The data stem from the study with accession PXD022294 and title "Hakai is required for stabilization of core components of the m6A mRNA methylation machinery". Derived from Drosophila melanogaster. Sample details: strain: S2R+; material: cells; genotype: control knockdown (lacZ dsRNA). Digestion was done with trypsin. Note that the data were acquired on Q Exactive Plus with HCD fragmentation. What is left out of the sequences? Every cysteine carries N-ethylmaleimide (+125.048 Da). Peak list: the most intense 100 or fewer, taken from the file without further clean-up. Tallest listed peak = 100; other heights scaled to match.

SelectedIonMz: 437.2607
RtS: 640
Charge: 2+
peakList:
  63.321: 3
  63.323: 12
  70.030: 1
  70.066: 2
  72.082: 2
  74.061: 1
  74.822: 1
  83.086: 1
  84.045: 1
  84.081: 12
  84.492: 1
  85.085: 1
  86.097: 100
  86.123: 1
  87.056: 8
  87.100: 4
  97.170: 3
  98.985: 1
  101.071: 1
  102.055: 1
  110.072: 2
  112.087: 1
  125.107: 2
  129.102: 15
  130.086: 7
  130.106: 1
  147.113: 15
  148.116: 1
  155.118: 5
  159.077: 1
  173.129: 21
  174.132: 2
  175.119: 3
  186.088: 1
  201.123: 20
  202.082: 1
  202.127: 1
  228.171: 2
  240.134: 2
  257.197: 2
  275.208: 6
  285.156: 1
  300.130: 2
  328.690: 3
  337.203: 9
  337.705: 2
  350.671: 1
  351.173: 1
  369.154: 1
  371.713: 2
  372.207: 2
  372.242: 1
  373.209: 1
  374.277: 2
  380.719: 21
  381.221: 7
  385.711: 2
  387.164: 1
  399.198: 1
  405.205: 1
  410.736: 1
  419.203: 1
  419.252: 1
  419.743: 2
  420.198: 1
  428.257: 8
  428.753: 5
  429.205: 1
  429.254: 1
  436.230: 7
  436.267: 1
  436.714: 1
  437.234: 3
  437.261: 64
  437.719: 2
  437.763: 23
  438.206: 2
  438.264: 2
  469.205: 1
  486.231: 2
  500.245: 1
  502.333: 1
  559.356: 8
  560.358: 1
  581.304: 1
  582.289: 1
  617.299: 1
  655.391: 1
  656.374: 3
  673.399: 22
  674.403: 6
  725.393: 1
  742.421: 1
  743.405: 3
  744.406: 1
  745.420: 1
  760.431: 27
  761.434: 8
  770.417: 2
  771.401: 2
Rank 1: LSNGQVKK, probability 0.99
Modified residues: none
Calculated mass: 872.5080 Da
Matched intensity: 83%
Bonds covered: 7 of 7
Protein match: Staphylococcal nuclease domain-containing protein 1 (Tudor-SN, Q9W0S7)
Neutral mass: 872.507 Da
Order taken from the database: none
Peaks accounted for: 147.113 is y1, 275.208 is y2, 374.277 is y3, 502.333 is y4, 559.356 is y5, 673.399 is y6, 337.203 is y6++, 760.431 is y7, 380.719 is y7++, 201.123 is b2, 500.245 is b5, 129.102 is y1-H2O, 130.086 is y1-NH3, 257.197 is y2-H2O, 656.374 is y6-NH3, 328.690 is y6-NH3++, 742.421 is y7-H2O, 743.405 is y7-NH3, 371.713 is y7-H2O++, 372.207 is y7-NH3++, 581.304 is b6-H2O, 582.289 is b6-NH3, 173.129 is a2, 428.257 is p-H2O++, 437.261 is p++, 186.088 is int GQ, 202.082 is int SN, 228.171 is int VK, 285.156 is int GQV, 300.130 is int NGQ, 387.164 is int SNGQ, 399.198 is int NGQV, 72.082 is immonium V, 84.045 is immonium Q-NH3, 84.081 is immonium K-NH3, 86.097 is immonium L/I, 87.056 is immonium N, 101.071 is immonium Q, 85.085 is immonium K-NH3 13C, 87.100 is immonium L/I 13C, 130.106 is y1-H2O 13C, 148.116 is y1 13C, 174.132 is a2 13C, 202.127 is b2 13C, 337.705 is y6++ 13C, 381.221 is y7++ 13C, 437.763 is p++ 13C, 438.264 is p++ 13C2, 560.358 is y5 13C, 674.403 is y6 13C, 744.406 is y7-NH3 13C, 761.434 is y7 13C